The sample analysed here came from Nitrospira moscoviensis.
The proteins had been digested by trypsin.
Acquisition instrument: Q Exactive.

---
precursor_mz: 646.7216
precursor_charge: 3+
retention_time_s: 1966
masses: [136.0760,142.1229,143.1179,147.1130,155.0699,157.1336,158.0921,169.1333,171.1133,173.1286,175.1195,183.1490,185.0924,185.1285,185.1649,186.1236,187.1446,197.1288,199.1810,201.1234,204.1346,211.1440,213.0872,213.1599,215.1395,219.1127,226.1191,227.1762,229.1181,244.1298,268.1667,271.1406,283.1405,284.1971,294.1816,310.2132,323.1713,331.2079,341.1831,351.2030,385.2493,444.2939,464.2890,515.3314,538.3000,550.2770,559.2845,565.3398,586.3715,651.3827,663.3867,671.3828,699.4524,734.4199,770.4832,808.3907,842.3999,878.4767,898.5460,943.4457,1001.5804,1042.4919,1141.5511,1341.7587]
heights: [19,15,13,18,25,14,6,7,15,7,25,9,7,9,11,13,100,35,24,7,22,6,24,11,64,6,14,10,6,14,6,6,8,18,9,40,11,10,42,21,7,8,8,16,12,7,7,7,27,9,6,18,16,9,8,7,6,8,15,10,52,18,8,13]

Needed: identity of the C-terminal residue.
Lysine (K)

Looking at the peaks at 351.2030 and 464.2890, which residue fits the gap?
The gap amounts to 113.0860; the matching residue is leucine or isoleucine (L/I) at residue mass 113.0841.

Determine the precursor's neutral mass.
First m/z − 1.00728, then × 3: 1937.143 Da.

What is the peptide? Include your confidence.
ITIIGVPDKPGIAAQIFGK, probability 99%

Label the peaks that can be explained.
- a2, 187.14
- b2, 215.14
- y10, 1001.58
- internal-PDK, 341.18
- b3-H2O, 310.21
- b2-H2O, 197.13
- internal-II-CO, 199.18
- internal-PD, 213.09
- y2, 204.13
- y3, 351.20
- y13^2, 671.38
- y1, 147.11
- internal-IIG, 284.20
- internal-IG, 171.11
- internal-DK, 244.13
- internal-IA-CO, 157.13
- y2-H2O, 186.12
- internal-IG-CO, 143.12
- y13, 1341.76
- internal-PGIAAQ, 538.30
- internal-II, 227.18
- y7, 734.42
- internal-IA, 185.13
- y4, 464.29
- internal-PD-CO, 185.09
- y11^2, 565.34
- y6, 663.39
- internal-PGI, 268.17
- internal-AAQ, 271.14
Looks chimeric with: SSEVRPGETVGAALAALGVR, charge 3, m/z 647.36; its peaks: y1 175.12, y3 331.21, y4 444.29, y5 515.33, b5 559.28, y6 586.37, y7 699.45, b8 842.40, y10 898.55, b9 943.45